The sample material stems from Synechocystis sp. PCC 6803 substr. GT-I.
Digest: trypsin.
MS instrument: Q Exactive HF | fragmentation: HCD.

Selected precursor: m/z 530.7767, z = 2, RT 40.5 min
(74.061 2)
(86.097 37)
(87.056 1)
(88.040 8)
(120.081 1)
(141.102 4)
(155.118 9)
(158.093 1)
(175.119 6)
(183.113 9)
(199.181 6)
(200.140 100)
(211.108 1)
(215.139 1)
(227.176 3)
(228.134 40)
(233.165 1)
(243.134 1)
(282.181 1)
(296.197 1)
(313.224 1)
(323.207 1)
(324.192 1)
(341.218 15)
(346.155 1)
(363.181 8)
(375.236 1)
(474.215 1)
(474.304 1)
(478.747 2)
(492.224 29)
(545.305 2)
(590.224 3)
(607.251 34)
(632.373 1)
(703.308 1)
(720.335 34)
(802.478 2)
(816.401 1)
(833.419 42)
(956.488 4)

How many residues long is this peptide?
Residues: 9.

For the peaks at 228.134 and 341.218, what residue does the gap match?
gap=113.084; residue=leucine or isoleucine (L/I); residue mass=113.084

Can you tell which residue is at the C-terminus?
Arginine, symbol R.

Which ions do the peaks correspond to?
175.119 (y1), 363.181 (y3), 492.224 (y4), 607.251 (y5), 720.335 (y6), 833.419 (y7), 228.134 (b2), 341.218 (b3), 158.093 (y1-NH3), 346.155 (y3-NH3), 474.215 (y4-H2O), 590.224 (y5-NH3), 703.308 (y6-NH3), 211.108 (b2-NH3), 323.207 (b3-H2O), 324.192 (b3-NH3), 87.056 (a1), 200.140 (a2), 313.224 (a3), 199.181 (IL-CO internal), 227.176 (IL internal), 86.097 (immonium L/I)

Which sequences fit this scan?
NILLN(+0.98)EGMR (secure, 99%)

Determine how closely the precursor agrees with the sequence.
A theoretical m/z of 530.7764 puts the error at +0.5 ppm.

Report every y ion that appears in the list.
y1, y3, y4, y5, y6 and y7.

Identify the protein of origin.
Photosystem II D2 protein (psbD, P09192), residues 318 to 326.

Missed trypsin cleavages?
No site was missed.